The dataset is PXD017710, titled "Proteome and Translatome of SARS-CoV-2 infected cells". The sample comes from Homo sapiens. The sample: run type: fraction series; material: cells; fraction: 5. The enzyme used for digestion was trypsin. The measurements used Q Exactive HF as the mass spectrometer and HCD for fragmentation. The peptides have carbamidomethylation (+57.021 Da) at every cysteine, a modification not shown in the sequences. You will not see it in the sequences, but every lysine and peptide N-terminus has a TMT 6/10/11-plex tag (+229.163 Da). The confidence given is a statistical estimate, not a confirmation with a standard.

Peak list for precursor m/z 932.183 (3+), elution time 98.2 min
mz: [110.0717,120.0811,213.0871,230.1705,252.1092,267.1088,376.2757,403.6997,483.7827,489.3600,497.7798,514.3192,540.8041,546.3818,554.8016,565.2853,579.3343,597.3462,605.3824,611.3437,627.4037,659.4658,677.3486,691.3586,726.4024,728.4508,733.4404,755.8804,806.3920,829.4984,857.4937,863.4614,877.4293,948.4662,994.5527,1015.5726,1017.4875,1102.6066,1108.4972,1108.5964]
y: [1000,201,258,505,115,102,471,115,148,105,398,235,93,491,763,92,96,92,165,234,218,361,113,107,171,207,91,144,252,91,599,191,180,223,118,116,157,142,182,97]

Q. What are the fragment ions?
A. y1 (376.28), y2 (489.36), y3 (546.38), y4 (659.47), b3 (514.32), b4 (627.40), b5 (728.45), b6 (857.49), b7 (994.55), b7++ (497.78), b8 (1108.60), b8++ (554.80), b9++ (611.34), b10++ (691.36), b11++ (755.88), a6 (829.50), internal-HN (252.11), internal-EH (267.11), H immonium (110.07), whole tag (230.17)

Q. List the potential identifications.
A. NGLLTEHNICEINGQNVIGLK (0.99)

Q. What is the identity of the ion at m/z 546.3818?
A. m/z 546.3818 is assigned as y3, that is, the last 3 residues (GLK), charge 1+.

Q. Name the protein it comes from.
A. Syntenin-1 (SDCBP, O00560), residues 230 to 250.